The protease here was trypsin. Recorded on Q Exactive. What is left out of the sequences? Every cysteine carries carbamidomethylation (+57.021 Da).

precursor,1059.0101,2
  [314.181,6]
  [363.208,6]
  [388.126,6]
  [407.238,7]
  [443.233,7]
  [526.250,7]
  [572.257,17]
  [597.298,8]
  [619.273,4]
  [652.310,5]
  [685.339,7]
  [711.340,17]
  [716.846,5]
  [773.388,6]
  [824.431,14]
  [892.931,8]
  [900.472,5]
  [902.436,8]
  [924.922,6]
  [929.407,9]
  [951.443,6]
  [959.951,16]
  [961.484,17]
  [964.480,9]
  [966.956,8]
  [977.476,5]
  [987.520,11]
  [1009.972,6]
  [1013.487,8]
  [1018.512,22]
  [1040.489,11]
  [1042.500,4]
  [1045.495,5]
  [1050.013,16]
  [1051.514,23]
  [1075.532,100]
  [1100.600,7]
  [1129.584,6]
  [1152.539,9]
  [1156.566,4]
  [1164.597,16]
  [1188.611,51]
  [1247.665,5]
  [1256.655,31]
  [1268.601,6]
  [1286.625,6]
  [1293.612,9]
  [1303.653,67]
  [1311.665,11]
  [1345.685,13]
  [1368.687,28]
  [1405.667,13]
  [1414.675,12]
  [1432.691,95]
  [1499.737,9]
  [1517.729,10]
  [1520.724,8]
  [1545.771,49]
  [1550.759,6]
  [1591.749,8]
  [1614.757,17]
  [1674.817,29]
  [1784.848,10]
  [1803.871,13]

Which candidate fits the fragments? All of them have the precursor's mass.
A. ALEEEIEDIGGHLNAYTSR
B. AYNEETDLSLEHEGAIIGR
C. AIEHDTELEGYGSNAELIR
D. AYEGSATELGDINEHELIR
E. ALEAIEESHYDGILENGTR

The answer is A, ALEEEIEDIGGHLNAYTSR.

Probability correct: 90%
Peak annotations: 572.257: b5, 597.298: y5, 652.310: y12 2+, 685.339: b6, 711.340: y6, 716.846: y13 2+, 773.388: y14 2+, 824.431: y7, 902.436: y16 2+, 929.407: b8, 961.484: y8, 966.956: y17 2+, 1018.512: y9, 1042.500: b9, 1050.013: prec-H2O 2+, 1075.532: y10, 1188.611: y11, 1286.625: y12-NH3, 1293.612: b12, 1303.653: y12, 1414.675: y13-H2O, 1432.691: y13, 1520.724: b14, 1545.771: y14, 1591.749: b15, 1674.817: y15, 1803.871: y16